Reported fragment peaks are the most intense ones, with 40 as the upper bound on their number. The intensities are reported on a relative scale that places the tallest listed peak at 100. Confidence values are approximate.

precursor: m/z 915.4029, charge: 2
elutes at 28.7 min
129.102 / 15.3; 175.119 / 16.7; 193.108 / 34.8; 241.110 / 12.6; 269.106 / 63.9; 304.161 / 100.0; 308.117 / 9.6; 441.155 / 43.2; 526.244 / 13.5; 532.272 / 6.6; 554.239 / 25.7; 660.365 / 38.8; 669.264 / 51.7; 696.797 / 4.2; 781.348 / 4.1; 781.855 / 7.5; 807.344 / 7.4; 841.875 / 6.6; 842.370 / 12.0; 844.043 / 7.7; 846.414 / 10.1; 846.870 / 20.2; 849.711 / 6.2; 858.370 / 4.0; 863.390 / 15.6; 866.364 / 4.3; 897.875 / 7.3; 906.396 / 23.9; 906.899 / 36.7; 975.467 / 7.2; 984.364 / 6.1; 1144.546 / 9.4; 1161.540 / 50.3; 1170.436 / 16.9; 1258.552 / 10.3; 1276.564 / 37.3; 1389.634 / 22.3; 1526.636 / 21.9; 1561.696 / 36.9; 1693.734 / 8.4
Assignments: y1 175.12, a2 241.11, b2 269.11, y2 304.16, b3-H2O 308.12, b4 441.16, a5 526.24, y4 532.27, b5 554.24, y5 660.37, b6 669.26, y14^2 781.35, y14^2 13C 781.86, y15^2 846.87, prec-H2O^2 906.40, prec-H2O^2 13C 906.90, y8 975.47, b9 984.36, y10 1161.54, b11 1170.44, y11-H2O 1258.55, y11 1276.56, y12 1389.63, b14 1526.64, y14 1561.70
Candidate: HMGDLN[Deamidated]GEEADKLDER [very strong, 99%]
Modified residues: deamidation on N6
Formula: C73H116N22O31S
Calculated mass: 1828.7898 Da
Mass error: +0.8 ppm
Backbone bonds with an ion: 11 of 15
Protein match: Midasin (MDN1, Q9NU22)
Neutral mass: 1828.791 Da

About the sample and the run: Taxon: Homo sapiens. Sample conditions: strain: LoVo. For digestion, trypsin was used. Dissociation method: HCD.